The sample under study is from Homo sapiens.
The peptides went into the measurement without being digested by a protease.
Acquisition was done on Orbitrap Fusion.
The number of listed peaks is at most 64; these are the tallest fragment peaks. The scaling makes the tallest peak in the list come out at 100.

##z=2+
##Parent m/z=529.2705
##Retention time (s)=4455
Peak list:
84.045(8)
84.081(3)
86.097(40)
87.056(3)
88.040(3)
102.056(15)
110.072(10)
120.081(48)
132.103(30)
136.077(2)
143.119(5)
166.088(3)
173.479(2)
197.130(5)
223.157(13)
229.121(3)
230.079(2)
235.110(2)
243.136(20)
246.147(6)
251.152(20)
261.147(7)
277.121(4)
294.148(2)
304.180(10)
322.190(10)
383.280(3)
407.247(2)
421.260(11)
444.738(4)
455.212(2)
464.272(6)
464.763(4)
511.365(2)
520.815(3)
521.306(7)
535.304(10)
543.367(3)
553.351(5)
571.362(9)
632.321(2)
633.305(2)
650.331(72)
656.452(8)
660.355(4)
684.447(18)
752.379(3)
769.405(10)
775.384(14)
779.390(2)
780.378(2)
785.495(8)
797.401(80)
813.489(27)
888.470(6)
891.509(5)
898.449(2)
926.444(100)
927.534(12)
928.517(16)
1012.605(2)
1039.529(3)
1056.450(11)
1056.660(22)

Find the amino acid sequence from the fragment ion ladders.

Precursor m/z 529.2705, charge 2+, neutral mass 1056.526 Da.

The b series goes from the N-terminus, and its starting value is a proton (1.007):
b2 251.152: +250.145 = a gap consistent with H + L/I
b3 322.190: +71.038 = A
b4 421.260: +99.070 = V
b5 535.304: +114.044 = N
b6 650.331: +115.027 = D
b7 797.401: +147.070 = F
b8 926.444: +129.043 = E
How far from the last b ion to MH+ minus water? 113.08 = L/I

What the steps support is [gap 250.145]AVNDFEL; they leave the rest open. Mass does not tell L from I, so L stands for either.

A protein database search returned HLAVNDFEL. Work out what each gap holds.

HL accounts for the 250.145 gap (calc. 250.143).
Peptide mass: 1056.524 Da (calculated).

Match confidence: very strong
Marked peaks:
84.045: immonium E-H2O
86.097: immonium L/I
87.056: immonium N
88.040: immonium D
102.056: immonium E
110.072: immonium H
120.081: immonium F
132.103: y1
223.157: a2
230.079: int ND
243.136: y2-H2O
251.152: b2
261.147: y2
277.121: int FE
304.180: b3-H2O
322.190: b3
421.260: b4
455.212: b8-NH3^2
535.304: b5
632.321: b6-H2O
633.305: b6-NH3
650.331: b6
769.405: a7
779.390: b7-H2O
780.378: b7-NH3
797.401: b7
898.449: a8
926.444: b8